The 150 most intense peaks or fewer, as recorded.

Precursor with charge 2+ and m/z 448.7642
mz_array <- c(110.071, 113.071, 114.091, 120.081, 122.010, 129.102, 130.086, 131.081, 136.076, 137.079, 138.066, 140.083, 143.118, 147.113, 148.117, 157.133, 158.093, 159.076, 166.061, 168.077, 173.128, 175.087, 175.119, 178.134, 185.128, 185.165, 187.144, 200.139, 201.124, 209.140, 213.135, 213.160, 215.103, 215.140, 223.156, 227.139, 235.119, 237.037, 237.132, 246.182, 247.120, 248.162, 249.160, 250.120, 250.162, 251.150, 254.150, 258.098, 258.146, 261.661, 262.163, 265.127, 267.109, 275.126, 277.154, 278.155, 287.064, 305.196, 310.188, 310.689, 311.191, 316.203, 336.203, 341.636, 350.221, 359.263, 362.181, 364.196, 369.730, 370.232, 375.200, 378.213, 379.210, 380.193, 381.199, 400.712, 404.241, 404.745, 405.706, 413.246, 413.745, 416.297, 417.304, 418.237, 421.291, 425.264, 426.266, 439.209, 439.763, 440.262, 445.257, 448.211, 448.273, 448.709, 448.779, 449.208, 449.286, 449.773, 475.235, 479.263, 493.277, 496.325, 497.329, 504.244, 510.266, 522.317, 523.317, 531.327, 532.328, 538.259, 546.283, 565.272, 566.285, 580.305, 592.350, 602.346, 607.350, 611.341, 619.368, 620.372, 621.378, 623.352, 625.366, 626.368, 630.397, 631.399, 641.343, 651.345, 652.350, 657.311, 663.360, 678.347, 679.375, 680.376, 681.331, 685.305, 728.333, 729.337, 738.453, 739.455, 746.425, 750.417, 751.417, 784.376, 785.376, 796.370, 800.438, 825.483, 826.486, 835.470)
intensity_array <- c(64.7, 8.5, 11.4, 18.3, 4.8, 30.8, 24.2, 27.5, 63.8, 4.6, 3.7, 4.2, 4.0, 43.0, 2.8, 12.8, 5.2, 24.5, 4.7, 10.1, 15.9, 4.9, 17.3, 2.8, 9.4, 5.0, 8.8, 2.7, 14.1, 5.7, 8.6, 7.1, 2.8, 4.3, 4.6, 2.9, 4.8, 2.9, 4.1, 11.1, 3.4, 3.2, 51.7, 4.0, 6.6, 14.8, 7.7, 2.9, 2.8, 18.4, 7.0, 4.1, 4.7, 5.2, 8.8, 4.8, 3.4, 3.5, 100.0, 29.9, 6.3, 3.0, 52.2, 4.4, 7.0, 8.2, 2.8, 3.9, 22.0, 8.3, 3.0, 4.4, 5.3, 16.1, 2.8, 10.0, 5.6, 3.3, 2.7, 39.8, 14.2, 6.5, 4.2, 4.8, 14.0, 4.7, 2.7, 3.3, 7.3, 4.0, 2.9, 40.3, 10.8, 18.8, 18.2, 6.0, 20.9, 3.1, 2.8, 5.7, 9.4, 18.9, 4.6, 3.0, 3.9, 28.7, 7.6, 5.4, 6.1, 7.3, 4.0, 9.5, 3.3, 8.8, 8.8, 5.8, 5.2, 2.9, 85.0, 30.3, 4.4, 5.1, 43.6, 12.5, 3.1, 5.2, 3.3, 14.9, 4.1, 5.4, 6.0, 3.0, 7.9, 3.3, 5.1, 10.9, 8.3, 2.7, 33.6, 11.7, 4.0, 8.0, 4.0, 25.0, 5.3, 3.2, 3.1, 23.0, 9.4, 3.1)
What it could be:
1) ASLEHLVK (prob. 0.99)
Elemental formula: C40H69N11O12
Error: +1.3 ppm
Backbone bonds with an ion: 7 of 7
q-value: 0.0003
Protein: FYVE and coiled-coil domain-containing protein 1 (Fyco1, D3Z9D2)
Position in protein: 433-440
Species: Rattus norvegicus
Neutral mass: 895.514 Da
Ion assignments: y1 +K at 147.113 | y2 +V at 246.182 | y3 +L at 359.263 | y4 +H at 496.325 | y5 +E at 625.366 | y6 +L at 738.453 | y6 2+ at 369.730 | y7 +S at 825.483 | y7 2+ at 413.246 | b2 +AS at 159.076 | b5 +LEH at 538.259 | b6 +L at 651.345 | b7 +V at 750.417 | y1-H2O at 129.102 | y1-NH3 at 130.086 | y5-H2O at 607.350 | y7-H2O 2+ at 404.241 | b3-H2O at 254.150 | a2 at 131.081 | a5 at 510.266 | a6 at 623.352 | parent-H2O 2+ at 439.763 | internal-HLV at 350.221 | internal-LEH-H2O at 362.181 | internal-LEH at 380.193 | internal-EHLV at 479.263 | internal-LEHL at 493.277 | immonium H at 110.071 | y1 iso1 at 148.117 | y6 2+ iso1 at 370.232 | internal-LEH iso1 at 381.199 | y7-H2O 2+ iso1 at 404.745 | y7 2+ iso1 at 413.745 | parent-H2O 2+ iso1 at 440.262 | y4 iso1 at 497.329 | y5 iso1 at 626.368 | b6 iso1 at 652.350 | y6 iso1 at 739.455 | b7 iso1 at 751.417 | y7 iso1 at 826.486

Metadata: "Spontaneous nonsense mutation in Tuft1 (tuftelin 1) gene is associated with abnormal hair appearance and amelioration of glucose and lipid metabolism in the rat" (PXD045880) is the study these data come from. Sample: Rattus norvegicus. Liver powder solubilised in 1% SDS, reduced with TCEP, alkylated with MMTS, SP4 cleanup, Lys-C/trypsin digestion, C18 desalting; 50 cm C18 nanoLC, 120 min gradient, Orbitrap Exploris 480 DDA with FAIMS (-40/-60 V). Sample conditions: strain: BXH6 recombinant inbred; material: liver; genotype: Tuft1 nonsense mutant. Cleaved with trypsin. The peptide ions were fragmented by HCD; the mass spectrometer was Orbitrap Exploris 480.